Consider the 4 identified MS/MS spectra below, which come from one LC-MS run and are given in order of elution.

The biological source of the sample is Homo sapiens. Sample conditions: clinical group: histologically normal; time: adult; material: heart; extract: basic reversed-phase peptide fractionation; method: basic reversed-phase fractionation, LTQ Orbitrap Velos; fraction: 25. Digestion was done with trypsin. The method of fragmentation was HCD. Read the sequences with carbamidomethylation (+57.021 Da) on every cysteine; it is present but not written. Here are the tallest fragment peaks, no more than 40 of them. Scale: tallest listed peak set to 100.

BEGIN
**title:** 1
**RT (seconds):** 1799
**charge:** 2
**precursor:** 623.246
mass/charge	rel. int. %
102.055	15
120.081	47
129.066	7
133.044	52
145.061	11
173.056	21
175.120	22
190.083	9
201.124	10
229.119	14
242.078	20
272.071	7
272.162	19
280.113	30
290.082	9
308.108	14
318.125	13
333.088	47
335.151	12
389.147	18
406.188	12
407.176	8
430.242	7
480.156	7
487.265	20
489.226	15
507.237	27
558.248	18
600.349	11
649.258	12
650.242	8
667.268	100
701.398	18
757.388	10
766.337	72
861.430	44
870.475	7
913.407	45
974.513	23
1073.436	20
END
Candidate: [Carbamyl]-ECFVCTACR
P(correct): 99%
Could also be: none found
Matched intensity: 69%; Bond coverage: 8 of 8; Precursor neutral mass: 1244.477 Da; Residues the ladder does not order: none
Identified fragments: 102.055 = imm E | 120.081 = imm F | 133.044 = imm C(cam) | 145.061 = a1 | 173.056 = b1 | 175.120 = y1 | 280.113 = int CF-28 | 308.108 = int CF | 318.125 = y2-17 | 333.088 = b2 | 335.151 = y2 | 406.188 = y3 | 407.176 = int CFV | 480.156 = b3 | 489.226 = y4-18 | 507.237 = y4 | 649.258 = y5-18 | 650.242 = y5-17 | 667.268 = y5 | 766.337 = y6 | 913.407 = y7 | 1073.436 = y8

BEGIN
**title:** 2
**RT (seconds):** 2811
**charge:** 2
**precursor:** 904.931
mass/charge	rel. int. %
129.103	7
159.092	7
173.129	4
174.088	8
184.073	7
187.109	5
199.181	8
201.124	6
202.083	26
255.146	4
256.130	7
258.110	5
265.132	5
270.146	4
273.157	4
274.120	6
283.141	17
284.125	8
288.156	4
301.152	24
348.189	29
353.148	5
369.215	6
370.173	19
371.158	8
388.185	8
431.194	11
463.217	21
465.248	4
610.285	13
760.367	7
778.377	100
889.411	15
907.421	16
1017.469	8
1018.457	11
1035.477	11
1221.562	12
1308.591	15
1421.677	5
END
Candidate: NSVSLSWQQ[Deamidated]PAFDGGSK
P(correct): 98%
Could also be: none found
Matched intensity: 92%; Bond coverage: 11 of 16; Precursor neutral mass: 1807.847 Da; Residues the ladder does not order: N1-S2, P10-A11, G14-K17
Identified fragments: 129.103 = y1-18 | 159.092 = imm W | 173.129 = int SL-28 | 174.088 = a2 | 184.073 = b2-18 | 187.109 = int SV | 201.124 = int SL | 202.083 = b2 | 258.110 = int QQ[Deamidated] | 270.146 = int SLS-18 | 273.157 = a3 | 274.120 = int SW | 283.141 = b3-18 | 284.125 = b3-17 | 288.156 = int SLS | 301.152 = b3 | 348.189 = y4 | 370.173 = b4-18 | 371.158 = b4-17 | 388.185 = b4 | 431.194 = int PAFD | 463.217 = y5 | 610.285 = y6 | 760.367 = y8-18 | 778.377 = y8 | 889.411 = y9-18 | 907.421 = y9 | 1017.469 = y10-18 | 1018.457 = y10-17 | 1035.477 = y10 | 1221.562 = y11 | 1308.591 = y12 | 1421.677 = y13

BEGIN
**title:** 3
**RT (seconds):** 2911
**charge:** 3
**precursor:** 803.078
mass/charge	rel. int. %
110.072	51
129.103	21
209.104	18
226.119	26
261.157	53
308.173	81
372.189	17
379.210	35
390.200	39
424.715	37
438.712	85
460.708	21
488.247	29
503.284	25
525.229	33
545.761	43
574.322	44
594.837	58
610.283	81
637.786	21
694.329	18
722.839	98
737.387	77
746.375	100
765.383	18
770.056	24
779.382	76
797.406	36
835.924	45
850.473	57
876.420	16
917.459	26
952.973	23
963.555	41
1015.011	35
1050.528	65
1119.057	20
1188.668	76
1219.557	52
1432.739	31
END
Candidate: VAHALCSHVDEPQLLYAIENK
P(correct): 99%
Could also be: none found
Matched intensity: 92%; Bond coverage: 15 of 20; Precursor neutral mass: 2406.212 Da; Residues the ladder does not order: L5-H8, P12-Q13, N20-K21
Identified fragments: 110.072 = imm H | 129.103 = y1-18 | 209.104 = int AH | 226.119 = int PQ | 261.157 = y2 | 308.173 = b3 | 372.189 = y3-18 | 379.210 = b4 | 390.200 = y3 | 438.712 = b8^2+ | 488.247 = b9^2+ | 503.284 = y4 | 545.761 = b10^2+ | 574.322 = y5 | 594.837 = y10^2+ | 610.283 = b11^2+ | 722.839 = b13^2+ | 737.387 = y6 | 746.375 = y19^3+ | 770.056 = y20^3+ | 779.382 = b14^2+ | 797.406 = prec-17^3+ | 835.924 = b15^2+ | 850.473 = y7 | 876.420 = b8 | 917.459 = b16^2+ | 952.973 = b17^2+ | 963.555 = y8 | 1015.011 = y17^2+ | 1050.528 = y18^2+ | 1119.057 = y19^2+ | 1188.668 = y10 | 1219.557 = b11 | 1432.739 = y12

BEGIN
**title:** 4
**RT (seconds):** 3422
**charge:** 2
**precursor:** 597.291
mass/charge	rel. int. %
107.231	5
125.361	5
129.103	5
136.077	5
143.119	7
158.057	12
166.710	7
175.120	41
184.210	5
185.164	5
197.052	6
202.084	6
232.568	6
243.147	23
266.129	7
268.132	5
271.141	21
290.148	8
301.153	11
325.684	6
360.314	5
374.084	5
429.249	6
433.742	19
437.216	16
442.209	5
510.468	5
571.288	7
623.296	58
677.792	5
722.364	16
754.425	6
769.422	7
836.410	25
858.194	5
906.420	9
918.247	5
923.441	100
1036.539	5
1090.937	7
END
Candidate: [Carbamyl]-GGISNVWFDR
P(correct): 99%
Could also be: none found
Matched intensity: 69%; Bond coverage: 8 of 9; Precursor neutral mass: 1192.567 Da; Residues the ladder does not order: G1-G2
Identified fragments: 158.057 = b2 | 175.120 = y1 | 202.084 = int SN | 243.147 = a3 | 271.141 = b3 | 290.148 = y2 | 301.153 = int SNV | 437.216 = y3 | 571.288 = b6 | 623.296 = y4 | 722.364 = y5 | 836.410 = y6 | 906.420 = y7-17 | 923.441 = y7